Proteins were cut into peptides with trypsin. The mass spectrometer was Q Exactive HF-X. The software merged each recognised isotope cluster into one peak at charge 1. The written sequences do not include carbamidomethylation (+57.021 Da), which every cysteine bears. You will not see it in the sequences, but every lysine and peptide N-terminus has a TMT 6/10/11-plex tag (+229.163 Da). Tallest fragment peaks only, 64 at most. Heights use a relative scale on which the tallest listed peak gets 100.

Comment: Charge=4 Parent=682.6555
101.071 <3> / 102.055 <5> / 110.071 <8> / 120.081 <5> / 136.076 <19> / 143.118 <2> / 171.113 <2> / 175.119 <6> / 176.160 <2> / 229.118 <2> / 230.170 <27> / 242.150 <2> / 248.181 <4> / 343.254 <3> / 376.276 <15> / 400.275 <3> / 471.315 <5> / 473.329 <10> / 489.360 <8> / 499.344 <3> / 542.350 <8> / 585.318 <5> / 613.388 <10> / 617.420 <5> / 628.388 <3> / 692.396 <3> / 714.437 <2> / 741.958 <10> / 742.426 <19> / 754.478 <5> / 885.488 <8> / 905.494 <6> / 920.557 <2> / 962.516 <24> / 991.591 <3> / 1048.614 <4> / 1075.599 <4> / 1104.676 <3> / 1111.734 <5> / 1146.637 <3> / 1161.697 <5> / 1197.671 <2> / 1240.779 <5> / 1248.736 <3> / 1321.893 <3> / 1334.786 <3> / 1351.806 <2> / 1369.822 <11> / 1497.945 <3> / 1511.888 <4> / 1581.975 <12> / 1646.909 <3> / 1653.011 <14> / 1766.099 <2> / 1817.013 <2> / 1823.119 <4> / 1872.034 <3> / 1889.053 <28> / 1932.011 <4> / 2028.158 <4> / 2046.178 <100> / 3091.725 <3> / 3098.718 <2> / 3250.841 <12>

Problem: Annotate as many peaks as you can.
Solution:
whole tag	230.170
b7	962.516
b5	742.426
Y immonium	136.076
y1	376.276
y10	1653.011
y9	1581.975
y7	1369.822
b4	613.388
y8++	741.958
b3	542.350
H immonium	110.071
y2	489.360
b6	905.494
b2	471.315
E immonium	102.055
y6	1240.779
y5	1111.734
y4	754.478
y3	617.420
y12	1823.119
b8	1075.599
b9	1146.637
b1	343.254
Q immonium	101.071
y11	1766.099
int. GL-CO	143.118
int. GL	171.113
int. QL	242.150
y7-H2O	1351.806
a5	714.437

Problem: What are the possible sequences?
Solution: IQAAEYGLAVLEEKHQLK - confident, 99%

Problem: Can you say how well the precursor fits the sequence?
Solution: Using the theoretical m/z of 682.6558, one obtains an error of -0.4 ppm.

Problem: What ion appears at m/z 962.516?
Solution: m/z 962.516 = b7; the first 7 residues (IQAAEYG), charge 1+.